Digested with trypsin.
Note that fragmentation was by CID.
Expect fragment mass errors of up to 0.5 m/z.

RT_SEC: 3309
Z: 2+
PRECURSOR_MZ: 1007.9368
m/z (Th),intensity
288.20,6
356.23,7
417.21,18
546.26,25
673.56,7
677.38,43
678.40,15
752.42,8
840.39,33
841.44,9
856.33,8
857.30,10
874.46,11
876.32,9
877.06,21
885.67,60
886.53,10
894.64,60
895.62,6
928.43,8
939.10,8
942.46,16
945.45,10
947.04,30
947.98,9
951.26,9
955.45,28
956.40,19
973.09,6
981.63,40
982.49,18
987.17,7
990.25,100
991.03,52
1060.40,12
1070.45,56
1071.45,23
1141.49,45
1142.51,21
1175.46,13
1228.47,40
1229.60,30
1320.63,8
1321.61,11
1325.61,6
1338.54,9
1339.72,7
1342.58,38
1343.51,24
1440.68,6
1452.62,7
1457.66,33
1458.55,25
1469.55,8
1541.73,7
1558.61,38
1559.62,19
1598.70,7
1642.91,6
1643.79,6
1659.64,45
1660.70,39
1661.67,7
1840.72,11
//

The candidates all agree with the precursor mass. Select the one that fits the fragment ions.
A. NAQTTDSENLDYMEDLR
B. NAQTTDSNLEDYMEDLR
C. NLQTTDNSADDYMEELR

Answer C: NLQTTDNSADDYMEELR.

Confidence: 99%
Ions assigned: y2 288.20, b3 356.23, y3 417.21, y4 546.26, y5 677.38, y5 M+1 678.40, y6 840.39, y6 M+1 841.44, b8-H2O 856.33, b8-NH3 857.30, b8 874.46, y15++ 894.64, b9-NH3 928.43, b9 945.45, y16++ 951.26, y7 955.45, y7 M+1 956.40, b10 1060.40, y8 1070.45, y8 M+1 1071.45, y9 1141.49, y9 M+1 1142.51, b11 1175.46, y10 1228.47, y10 M+1 1229.60, b12-H2O 1320.63, b12-NH3 1321.61, y11-NH3 1325.61, b12 1338.54, b12 M+1 1339.72, y11 1342.58, y11 M+1 1343.51, y12-NH3 1440.68, b13-NH3 1452.62, y12 1457.66, y12 M+1 1458.55, b13 1469.55, y13-NH3 1541.73, y13 1558.61, y13 M+1 1559.62, b14 1598.70, y14 1659.64, y14 M+1 1660.70, b16 1840.72